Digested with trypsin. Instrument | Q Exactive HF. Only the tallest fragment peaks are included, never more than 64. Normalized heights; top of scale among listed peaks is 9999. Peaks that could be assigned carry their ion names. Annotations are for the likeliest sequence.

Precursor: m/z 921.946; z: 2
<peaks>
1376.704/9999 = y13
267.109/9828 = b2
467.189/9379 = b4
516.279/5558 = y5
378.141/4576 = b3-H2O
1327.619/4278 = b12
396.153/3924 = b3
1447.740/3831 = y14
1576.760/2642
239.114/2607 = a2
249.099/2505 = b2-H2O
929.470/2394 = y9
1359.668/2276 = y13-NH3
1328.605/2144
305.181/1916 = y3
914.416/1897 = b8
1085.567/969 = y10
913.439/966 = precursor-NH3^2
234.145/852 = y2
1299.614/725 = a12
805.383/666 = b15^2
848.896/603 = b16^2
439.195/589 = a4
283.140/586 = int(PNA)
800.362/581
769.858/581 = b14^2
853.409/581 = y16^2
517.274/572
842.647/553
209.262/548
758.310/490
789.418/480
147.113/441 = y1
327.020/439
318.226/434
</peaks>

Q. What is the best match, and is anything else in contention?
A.
1. HEEAPGHRPTTNPNASK (confidence 99%)